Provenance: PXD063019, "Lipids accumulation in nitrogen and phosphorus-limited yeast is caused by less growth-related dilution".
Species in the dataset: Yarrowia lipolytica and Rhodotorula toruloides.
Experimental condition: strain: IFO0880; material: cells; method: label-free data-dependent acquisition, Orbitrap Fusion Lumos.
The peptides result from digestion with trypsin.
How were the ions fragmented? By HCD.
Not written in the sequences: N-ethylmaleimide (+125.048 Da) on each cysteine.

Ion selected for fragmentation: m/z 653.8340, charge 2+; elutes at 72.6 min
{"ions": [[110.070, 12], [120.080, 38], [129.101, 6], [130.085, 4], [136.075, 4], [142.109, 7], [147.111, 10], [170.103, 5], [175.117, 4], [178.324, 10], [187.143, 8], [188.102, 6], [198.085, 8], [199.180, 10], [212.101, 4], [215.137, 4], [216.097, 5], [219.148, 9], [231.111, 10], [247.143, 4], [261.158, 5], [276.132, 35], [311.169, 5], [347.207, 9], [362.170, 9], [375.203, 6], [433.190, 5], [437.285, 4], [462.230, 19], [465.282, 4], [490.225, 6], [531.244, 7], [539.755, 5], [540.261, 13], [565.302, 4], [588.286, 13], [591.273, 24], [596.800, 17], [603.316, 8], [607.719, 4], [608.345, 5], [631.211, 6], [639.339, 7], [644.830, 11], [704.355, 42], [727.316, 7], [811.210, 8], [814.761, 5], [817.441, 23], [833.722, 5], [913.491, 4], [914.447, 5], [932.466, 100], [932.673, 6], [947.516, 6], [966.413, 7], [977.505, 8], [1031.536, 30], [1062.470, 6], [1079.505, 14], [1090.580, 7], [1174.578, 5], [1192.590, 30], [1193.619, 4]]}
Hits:
- GAFVDILEGTER - highly likely, 90%
- GAFVDLLEGTER - less likely, 5%
Chemical formula: C57H91N15O20; Precursor error: -2.3 ppm; Share of listed intensity explained: 53%; Bonds covered: 7 of 11; Neutral mass: 1305.653 Da; Residues the ladder does not order: G1-F3, G9-E11
Annotated peaks for the leading candidate:
175.117: y1 +R
462.230: y4 +GTE
591.273: y5 +E
704.355: y6 +L
817.441: y7 +I
932.466: y8 +D
1031.536: y9 +V
276.132: b3 +GAF
375.203: b4 +V
490.225: b5 +D
603.316: b6 +I
914.447: y8-H2O
347.207: a4
644.830: parent-H2O++
219.148: internal-FV-CO
247.143: internal-FV
362.170: internal-FVD
120.080: imm(F)